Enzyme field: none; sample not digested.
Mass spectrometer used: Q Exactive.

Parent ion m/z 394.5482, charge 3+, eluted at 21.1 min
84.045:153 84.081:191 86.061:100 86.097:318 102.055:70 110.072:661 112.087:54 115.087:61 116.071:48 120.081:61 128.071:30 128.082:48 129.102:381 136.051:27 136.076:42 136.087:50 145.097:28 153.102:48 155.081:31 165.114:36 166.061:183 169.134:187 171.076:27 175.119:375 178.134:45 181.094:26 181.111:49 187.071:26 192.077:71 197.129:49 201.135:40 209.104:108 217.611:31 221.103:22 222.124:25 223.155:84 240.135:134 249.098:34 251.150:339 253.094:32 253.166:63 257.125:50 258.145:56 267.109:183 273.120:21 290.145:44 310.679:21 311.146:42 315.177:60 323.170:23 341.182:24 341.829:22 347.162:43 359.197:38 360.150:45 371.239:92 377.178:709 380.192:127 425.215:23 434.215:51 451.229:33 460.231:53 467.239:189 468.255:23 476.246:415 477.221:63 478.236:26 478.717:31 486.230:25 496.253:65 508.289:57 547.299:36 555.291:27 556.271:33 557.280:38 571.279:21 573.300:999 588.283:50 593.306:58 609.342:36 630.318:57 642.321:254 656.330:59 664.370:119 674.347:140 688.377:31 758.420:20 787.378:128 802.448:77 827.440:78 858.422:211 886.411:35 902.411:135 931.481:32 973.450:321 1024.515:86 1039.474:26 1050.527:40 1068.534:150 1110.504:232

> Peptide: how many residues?
The peptide has 10 residues.

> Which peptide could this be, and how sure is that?
LHEKTPVSDR
How sure: 0.99

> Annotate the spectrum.
y5	573.30
y3	377.18
imm H	110.07
y4	476.25
y1	175.12
b2	251.15
imm L/I	86.10
imm K-17	84.08
int. PV-28	169.13
int. HE	267.11
imm E-18	84.05
y9	1068.53
y6	674.35
int. EK-18	240.14
b3	380.19
a2	223.16
y7	802.45
imm E	102.06
int. HEKT	496.25
y6-18	656.33
b4	508.29
int. EK	258.15
imm R-17	112.09
int. PV	197.13
y3-17	360.15
y2	290.15
y9-18	1050.53
b5	609.34
int. HE-18	249.10
y5-17	556.27
y8	931.48
b6-18	688.38
y5-18	555.29
y2-17	273.12

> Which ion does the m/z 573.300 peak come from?
The peak at m/z 573.300 is y5: the last 5 residues (PVSDR), charge 1+.